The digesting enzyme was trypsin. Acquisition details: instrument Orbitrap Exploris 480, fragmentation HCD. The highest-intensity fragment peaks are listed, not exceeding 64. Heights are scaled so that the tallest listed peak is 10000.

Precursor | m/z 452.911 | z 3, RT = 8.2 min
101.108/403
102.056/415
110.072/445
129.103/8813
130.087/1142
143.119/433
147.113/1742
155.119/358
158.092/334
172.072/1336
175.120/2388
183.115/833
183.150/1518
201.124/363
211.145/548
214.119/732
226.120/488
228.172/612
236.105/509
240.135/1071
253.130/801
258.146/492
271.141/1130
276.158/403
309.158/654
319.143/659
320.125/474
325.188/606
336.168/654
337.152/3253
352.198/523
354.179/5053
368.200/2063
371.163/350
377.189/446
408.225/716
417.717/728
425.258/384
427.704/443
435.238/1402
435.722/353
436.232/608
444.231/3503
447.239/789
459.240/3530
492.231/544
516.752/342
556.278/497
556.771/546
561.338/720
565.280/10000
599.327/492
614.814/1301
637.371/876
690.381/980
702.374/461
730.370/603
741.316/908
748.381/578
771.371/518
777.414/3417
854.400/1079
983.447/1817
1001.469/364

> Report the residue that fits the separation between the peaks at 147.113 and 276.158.
Measured gap 129.045 versus residue mass 129.043: a match to glutamate (E).

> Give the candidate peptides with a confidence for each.
KVPDNREELEK - very high, 99%

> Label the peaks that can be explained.
101.11	a1
102.06	imm. E
129.10	y1-H2O
130.09	y1-NH3
147.11	y1
211.15	b2-NH3
228.17	b2
258.15	y2-H2O
276.16	y2
377.19	y9+++
447.24	p-NH3+++
459.24	y7++
516.75	y8++
556.28	y9-H2O++
556.77	y9-NH3++
565.28	y9++
614.81	y10++
741.32	internal PDNREE